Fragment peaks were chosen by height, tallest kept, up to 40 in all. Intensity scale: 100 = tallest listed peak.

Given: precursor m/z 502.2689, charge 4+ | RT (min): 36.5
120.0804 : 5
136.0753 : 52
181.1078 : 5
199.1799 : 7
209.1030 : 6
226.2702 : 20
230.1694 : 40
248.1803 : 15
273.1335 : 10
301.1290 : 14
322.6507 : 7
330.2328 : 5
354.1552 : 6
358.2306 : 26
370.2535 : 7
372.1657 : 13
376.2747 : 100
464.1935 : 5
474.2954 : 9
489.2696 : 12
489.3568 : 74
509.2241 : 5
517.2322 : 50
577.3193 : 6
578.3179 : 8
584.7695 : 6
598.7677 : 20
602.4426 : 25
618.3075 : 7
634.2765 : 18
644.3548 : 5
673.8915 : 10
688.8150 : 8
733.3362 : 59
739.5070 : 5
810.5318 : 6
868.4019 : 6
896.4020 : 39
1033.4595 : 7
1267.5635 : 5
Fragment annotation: 136.0753 = Imm-Y; 181.1078 = int(AH-CO); 209.1030 = int(AH); 230.1694 = tag ion; 273.1335 = int(YH-CO); 301.1290 = int(YH); 330.2328 = a1; 358.2306 = b1; 370.2535 = y4²⁺; 372.1657 = int(HYA); 376.2747 = y1; 464.1935 = int(YHY); 489.2696 = b2; 489.3568 = y2; 509.2241 = int(HYAH); 517.2322 = b6²⁺; 598.7677 = b7²⁺; 602.4426 = y3; 618.3075 = b3; 634.2765 = b8²⁺; 733.3362 = b4; 739.5070 = y4; 810.5318 = y5; 868.4019 = a5; 896.4020 = b5; 1033.4595 = b6; 1267.5635 = b8
Putative peptide: (tmt)-QMEDYHYAHLIK(tmt) 99%
Modifications: a TMT 6/10/11-plex tag on the N-terminus and a TMT 6/10/11-plex tag on K12 | Molecular formula: C86[13C]8H142N20[15N]2O24S | Share of listed intensity explained: 85% | Organism: Homo sapiens | Stretches of unproven order: none

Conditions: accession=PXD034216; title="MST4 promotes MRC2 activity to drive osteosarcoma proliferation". The sample was obtained from Homo sapiens. The study examines how the kinase MST4 drives osteosarcoma cell proliferation. SaOS-2 osteosarcoma cells overexpressing MST4 were compared with empty-vector control cells (three dish replicates each) by TMT-labelled quantitative proteomics, with follow-up PRM validation and siRNA knockdown of candidate proteins. The digesting enzyme was trypsin. Data were collected with HCD fragmentation on Orbitrap Fusion.